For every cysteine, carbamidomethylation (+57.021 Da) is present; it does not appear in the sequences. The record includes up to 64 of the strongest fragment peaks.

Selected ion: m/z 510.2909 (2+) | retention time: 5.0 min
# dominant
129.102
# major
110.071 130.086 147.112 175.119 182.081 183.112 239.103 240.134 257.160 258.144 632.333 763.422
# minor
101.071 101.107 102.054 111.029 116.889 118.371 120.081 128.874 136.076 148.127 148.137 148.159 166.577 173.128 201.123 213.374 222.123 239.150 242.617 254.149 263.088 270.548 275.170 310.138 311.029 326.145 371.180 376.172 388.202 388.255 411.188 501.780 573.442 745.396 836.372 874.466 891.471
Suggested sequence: KQMMLIQK
Confidence: near certain, 99%
Molecular formula: C44H82N12O11S2 | Calculated monoisotopic mass: 1018.5667 Da | Intensity explained: 55% | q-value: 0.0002 | Precursor neutral mass: 1018.567 Da
Identified fragments: 147.112 y1; 275.170 y2; 388.255 y3; 763.422 y6; 891.471 y7; 257.160 b2; 388.202 b3; 632.333 b5; 745.396 b6; 129.102 y1-H2O; 130.086 y1-NH3; 258.144 y2-NH3; 874.466 y7-NH3; 239.150 b2-H2O; 240.134 b2-NH3; 371.180 b3-NH3; 101.107 a1; 501.780 p-NH3^2+; 376.172 int. MML; 101.071 imm(Q)

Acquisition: Enzyme: trypsin. MS instrument: Orbitrap Fusion Lumos.